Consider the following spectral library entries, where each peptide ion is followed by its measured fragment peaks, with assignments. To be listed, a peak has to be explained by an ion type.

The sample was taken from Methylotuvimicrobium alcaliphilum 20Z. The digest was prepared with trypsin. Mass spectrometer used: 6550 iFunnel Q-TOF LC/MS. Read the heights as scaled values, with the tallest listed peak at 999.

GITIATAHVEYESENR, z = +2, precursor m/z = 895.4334
110.071 = 352 <Imm-H>
143.116 = 698 <a2>
171.113 = 412 <b2>
175.120 = 782 <y1>
254.149 = 390 <b3-H2O>
272.160 = 778 <b3>
289.163 = 420 <y2>
418.203 = 558 <y3>
505.232 = 380 <y4>
610.354 = 344 <b7-H2O>
703.328 = 332 <y12++>
759.860 = 341 <y13++>
864.484 = 899 <b9>
886.438 = 588 <precursor-H2O++>
926.384 = 999 <y7>
1025.449 = 593 <y8>
1334.596 = 569 <y11>
1405.629 = 322 <y12>
1406.628 = 381 <y12 M+1>
Confidence: 0.99

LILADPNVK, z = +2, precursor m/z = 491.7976
72.081 = 93 <Imm-V>
86.097 = 999 <Imm-L/I>
129.102 = 96 <y1-H2O>
199.181 = 841 <a2>
227.175 = 646 <b2>
378.713 = 128 <y7++>
411.293 = 65 <b4>
457.273 = 108 <y4>
572.301 = 139 <y5>
643.340 = 220 <y6>
756.424 = 668 <y7>
Confidence: 0.98

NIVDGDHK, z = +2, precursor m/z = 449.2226
72.080 = 155 <Imm-V>
86.096 = 162 <Imm-L/I>
88.039 = 118 <Imm-D>
110.072 = 123 <Imm-H>
129.102 = 96 <y1-H2O>
147.113 = 74 <y1>
200.136 = 999 <a2>
228.133 = 503 <b2>
284.168 = 256 <y2>
327.199 = 92 <b3>
381.191 = 72 <y3-H2O>
392.208 = 273 <y7++>
571.246 = 209 <y5>
652.305 = 77 <y6-H2O>
670.316 = 749 <y6>
Confidence: 0.98